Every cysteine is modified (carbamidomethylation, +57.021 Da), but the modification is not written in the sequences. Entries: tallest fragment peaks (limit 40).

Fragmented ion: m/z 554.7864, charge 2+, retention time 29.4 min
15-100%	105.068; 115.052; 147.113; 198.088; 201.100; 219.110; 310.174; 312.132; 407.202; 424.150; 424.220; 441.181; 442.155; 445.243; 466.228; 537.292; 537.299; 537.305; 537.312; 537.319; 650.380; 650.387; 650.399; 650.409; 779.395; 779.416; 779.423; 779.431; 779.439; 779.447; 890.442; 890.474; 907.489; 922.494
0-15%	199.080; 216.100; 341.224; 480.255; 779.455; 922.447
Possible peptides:
1) GGSQELLNYK [0.99]
PTMs: none | Molecular formula: C48H77N13O17 | Share of listed intensity explained: 39% | Backbone bonds with an ion: 8 of 9 | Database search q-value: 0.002 | Source protein: Semenogelin-2 (SEMG2, P0C7A5) | Location: 101-110 | Taxon: Pongo pygmaeus | Observed mass: 1107.558 Da | Order not fixed by the main ion series: none
Assigned peaks: 147.113 [y1] | 310.174 [y2] | 424.220 [y3] | 537.305 [y4] | 650.387 [y5] | 779.431 [y6] | 907.489 [y7] | 115.052 [b2] | 445.243 [y7-H2O++] | 312.132 [b4-H2O] | 442.155 [b5-NH3] | 198.088 [internal SQ-H2O] | 216.100 [internal SQ]

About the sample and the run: The study covers Pan troglodytes and Pongo pygmaeus. Sample conditions: material: sperm cells. Digestion: trypsin. The instrument was Orbitrap Fusion.